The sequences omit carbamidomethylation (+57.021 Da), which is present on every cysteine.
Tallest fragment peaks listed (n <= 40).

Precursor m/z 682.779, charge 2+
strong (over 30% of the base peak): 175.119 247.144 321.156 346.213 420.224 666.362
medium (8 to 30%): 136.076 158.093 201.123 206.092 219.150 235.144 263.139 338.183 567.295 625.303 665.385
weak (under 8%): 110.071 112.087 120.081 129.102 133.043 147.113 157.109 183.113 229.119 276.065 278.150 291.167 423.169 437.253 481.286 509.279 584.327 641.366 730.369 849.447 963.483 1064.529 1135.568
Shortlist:
1) CDQCAPYHWK (confidence 90%)
Chemical formula: C59H81N17O17S2
Calculated mass: 1363.5438 Da
Bonds covered: 3 of 9
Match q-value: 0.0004
Measured neutral mass: 1363.543 Da
Residues whose order the peaks leave open: C1-D2, Q3-A5, P6-W9
Fragment matches: imm(H) (110.071) | y1-H2O+ (129.102) | a1+ (133.043) | imm(Y) (136.076) | y1+ (147.113) | b2+ (276.065) | y5+ (730.369)

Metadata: The biological source of the sample is Homo sapiens. The digest was prepared with trypsin. MS used: Q Exactive HF.